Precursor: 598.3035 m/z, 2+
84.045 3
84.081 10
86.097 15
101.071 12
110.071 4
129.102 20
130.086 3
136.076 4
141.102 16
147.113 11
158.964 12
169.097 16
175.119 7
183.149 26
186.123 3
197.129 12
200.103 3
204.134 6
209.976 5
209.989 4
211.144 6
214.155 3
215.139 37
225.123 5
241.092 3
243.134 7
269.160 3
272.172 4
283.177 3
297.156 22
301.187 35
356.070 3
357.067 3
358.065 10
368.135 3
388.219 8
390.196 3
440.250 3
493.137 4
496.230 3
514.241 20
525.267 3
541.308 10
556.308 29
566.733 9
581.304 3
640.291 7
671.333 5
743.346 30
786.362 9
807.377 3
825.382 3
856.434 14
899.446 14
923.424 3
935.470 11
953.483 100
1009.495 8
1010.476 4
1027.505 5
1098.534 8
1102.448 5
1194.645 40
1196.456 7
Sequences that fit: {"PAQLDDPASPGK": 0.99}
PTMs: none
Calculated mass: 1194.5881 Da
Precursor error: +3.7 ppm
Matched intensity: 39%
Bonds covered: 10 of 11
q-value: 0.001
Neutral mass: 1194.592 Da
Order taken from the database: P7-A8
Ion assignments: imm. Q-NH3 84.045, imm. K-NH3 84.081, imm. L/I 86.097, imm. Q 101.071, y1-H2O 129.102, y1-NH3 130.086, a2 141.102, y1 147.113, b2 169.097, y2-H2O 186.123, y2 204.134, a3 269.160, y3-H2O 283.177, b3 297.156, y3 301.187, y4 388.219, b5 525.267, y6 556.308, b6 640.291, y7 671.333, y8 786.362, y9 899.446, y10-H2O 1009.495, y10-NH3 1010.476, y10 1027.505, y11 1098.534

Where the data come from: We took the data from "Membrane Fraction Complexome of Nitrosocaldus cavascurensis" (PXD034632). Sample source (organism): Candidatus Nitrosocaldus cavascurensis. Recorded for this sample: material: cell membrane fraction; medium: freshwater medium with 1 mM ammonium chloride and 1 mM pyruvate; setting: bioreactor batch culture at 68 °C, pH 7.0; extract: n-dodecyl-beta-D-maltoside solubilized membrane proteins, blue-native PAGE gel bands. Digestion of the proteins employed trypsin. Acquired on Q Exactive HF. The peak lists were processed by MaxQuant, which moves fragments of known charge to their 1+ m/z.